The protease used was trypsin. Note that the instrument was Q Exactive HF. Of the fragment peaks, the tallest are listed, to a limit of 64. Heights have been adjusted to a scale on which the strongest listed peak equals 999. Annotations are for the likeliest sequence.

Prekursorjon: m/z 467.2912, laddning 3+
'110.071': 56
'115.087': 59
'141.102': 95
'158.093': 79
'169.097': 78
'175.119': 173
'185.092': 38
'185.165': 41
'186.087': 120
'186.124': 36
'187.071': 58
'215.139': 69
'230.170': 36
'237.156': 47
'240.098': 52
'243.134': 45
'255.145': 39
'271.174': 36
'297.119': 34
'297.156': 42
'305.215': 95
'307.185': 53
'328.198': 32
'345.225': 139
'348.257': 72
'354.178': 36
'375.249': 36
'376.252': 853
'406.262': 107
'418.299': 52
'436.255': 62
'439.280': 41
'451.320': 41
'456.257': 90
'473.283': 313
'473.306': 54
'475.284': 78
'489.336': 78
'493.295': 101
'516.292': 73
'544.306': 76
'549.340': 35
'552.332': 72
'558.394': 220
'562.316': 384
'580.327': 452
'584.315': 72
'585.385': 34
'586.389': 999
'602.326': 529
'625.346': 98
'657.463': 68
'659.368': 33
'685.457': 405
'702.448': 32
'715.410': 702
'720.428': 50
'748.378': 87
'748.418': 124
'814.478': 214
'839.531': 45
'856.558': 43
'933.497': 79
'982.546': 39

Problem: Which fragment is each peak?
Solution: b3 = 586.39, b1 = 376.25, y6 = 715.41, y5 = 602.33, b4 = 685.46, y4 = 473.28, a3 = 558.39, y7 = 814.48, y1 = 175.12, y3 = 345.23, internal QG = 186.09, intact tag = 305.22, y4-NH3 = 456.26, y1-NH3 = 158.09, y5-H2O = 584.32, a1 = 348.26, internal LE-CO = 215.14, a4 = 657.46, b2 = 473.31, internal LE = 243.13, y2-NH3 = 271.17, y3-NH3 = 328.20

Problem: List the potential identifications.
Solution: (+304.21)-APLVLEQGLR [99%]

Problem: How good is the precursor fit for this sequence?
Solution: m/z calculated: 467.2913. Resulting error: -0.1 ppm.